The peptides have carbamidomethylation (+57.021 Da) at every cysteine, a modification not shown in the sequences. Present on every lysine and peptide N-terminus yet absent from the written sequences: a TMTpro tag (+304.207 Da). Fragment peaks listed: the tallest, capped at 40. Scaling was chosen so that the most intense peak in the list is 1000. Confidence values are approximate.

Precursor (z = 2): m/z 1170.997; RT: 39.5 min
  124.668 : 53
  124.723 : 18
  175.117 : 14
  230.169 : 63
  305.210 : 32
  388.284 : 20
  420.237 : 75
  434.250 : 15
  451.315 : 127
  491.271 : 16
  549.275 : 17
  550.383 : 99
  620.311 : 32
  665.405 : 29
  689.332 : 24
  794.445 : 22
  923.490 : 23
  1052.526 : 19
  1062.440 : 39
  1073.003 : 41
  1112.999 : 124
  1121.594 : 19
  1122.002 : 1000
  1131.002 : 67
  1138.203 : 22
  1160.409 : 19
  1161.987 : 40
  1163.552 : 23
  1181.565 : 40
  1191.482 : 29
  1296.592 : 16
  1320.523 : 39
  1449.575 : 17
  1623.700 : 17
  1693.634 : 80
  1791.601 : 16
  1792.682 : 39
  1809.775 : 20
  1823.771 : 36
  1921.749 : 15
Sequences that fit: {"EDAES(+79.97)EDEEEEDVK": "almost certain"}
Modifications: phosphorylation on S5
Elemental formula: C80[13C]14H148N17[15N]4O45P
Calculated mass: 2340.0027 Da
Protein match: Nucleophosmin (NPM1, P06748)
Location: 121-134
Termini: one end was not made by the enzyme
Ion assignments: 305.210 = intact tag, 434.250 = b1, 451.315 = y1, 549.275 = b2, 550.383 = y2, 620.311 = b3, 665.405 = y3, 794.445 = y4, 923.490 = y5, 1052.526 = y6, 1062.440 = b7-H3PO4, 1122.002 = precursor-H3PO4++, 1160.409 = b7, 1161.987 = precursor-H2O++, 1163.552 = y7-H2O, 1181.565 = y7, 1191.482 = b8-H3PO4, 1296.592 = y8, 1320.523 = b9-H3PO4, 1623.700 = y11-H3PO4, 1693.634 = b12-H3PO4, 1791.601 = b12

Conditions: Organisms in this study: Homo sapiens and Bos taurus. Experimental condition: strain: Expi293; material: cell line tryptic peptides; treatment: pooled quench conditions; extract: phosphopeptide enriched (Zr IMAC); pooled channels: Tris, hydroxylamine, methylamine quench. Digested with trypsin. The peptide ions were fragmented by HCD; the mass spectrometer was Orbitrap Ascend.